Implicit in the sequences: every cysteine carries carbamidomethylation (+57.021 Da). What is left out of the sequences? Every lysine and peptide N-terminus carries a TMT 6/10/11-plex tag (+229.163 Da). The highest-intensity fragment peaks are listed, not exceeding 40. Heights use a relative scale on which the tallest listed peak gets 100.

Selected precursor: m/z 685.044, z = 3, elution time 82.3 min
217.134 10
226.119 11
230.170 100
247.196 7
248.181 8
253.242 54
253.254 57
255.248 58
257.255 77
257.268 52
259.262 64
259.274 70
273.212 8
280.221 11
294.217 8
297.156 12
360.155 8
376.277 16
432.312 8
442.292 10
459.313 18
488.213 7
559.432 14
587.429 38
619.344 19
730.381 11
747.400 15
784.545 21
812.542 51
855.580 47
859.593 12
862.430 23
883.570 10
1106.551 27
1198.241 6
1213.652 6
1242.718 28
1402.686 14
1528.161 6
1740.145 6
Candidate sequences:
1. KPQAPFDQCM(ox)K | secure
Formula: C82[13C]12H152N19[15N]3O24S2 | Intensity explained: 43% | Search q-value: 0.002 | Neutral mass: 2052.110 Da
Peak annotations: 230.170 tag ion | 812.542 b3 | 855.580 a4 | 587.429 b1 | 1242.718 b7 | 1106.551 y7-CH4SO | 862.430 y5-CH4SO | 784.545 a3 | 619.344 y3-CH4SO | 459.313 y2-CH4SO | 376.277 y1 | 747.400 y4-CH4SO | 559.432 a1 | 442.292 b4++ | 883.570 b4 | 294.217 b1++

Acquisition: The sample was sourced from Mytilus galloprovincialis. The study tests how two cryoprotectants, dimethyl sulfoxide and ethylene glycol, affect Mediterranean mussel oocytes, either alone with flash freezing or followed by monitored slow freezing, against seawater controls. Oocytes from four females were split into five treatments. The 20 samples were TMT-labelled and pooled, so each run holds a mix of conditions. Conditions of this sample: material: oocytes; multiplexed conditions: seawater control, DMSO 1.5 M, ethylene glycol 1.5 M, each cryoprotectant with flash freezing or monitored slow freezing; fraction: 7. Protease for the digest: trypsin. Measurements were performed with LTQ Orbitrap Elite as the instrument.